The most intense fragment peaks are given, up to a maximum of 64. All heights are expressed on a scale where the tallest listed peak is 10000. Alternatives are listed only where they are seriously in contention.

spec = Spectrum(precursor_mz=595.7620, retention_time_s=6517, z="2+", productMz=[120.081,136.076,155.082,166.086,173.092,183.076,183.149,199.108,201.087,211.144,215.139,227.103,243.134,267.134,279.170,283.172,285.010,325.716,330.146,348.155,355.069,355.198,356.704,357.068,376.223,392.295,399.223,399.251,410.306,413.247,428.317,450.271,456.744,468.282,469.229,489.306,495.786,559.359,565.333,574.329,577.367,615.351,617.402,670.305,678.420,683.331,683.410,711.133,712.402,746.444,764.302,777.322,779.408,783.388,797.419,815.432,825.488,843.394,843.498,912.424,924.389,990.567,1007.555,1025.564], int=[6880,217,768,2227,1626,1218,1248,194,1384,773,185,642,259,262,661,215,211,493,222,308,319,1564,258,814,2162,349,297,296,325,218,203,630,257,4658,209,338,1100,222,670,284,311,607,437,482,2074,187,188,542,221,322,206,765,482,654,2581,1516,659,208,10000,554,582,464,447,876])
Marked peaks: 120.081 [imm. F]; 136.076 [imm. Y]; 166.086 [y1]; 267.134 [y2]; 777.322 [b6]; 924.389 [b7]
Putative peptide: EHAFYEFTF (moderate); or EAHFYEFTF (very weak)
The order of two neighbouring residues is in doubt.
Measured neutral mass: 1189.509 Da
Probable co-eluting peptide: EAFPEKIPLF/2 at m/z 595.83, with 201.087 [b2]; 279.170 [y2]; 348.155 [b3]; 376.223 [y3]; 489.306 [y4]; 617.402 [y5]; 746.444 [y6]; 815.432 [b7]; 843.498 [y7]; 990.567 [y8]; 1025.564 [b9]

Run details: Species sampled: Homo sapiens. The sample: material: primary tumor tissue (colon); clinical group: colorectal adenocarcinoma; extract: HLA class I peptides (W6/32 immunoprecipitation). Undigested sample; no protease applied. Mass spectrometer used: Orbitrap Ascend.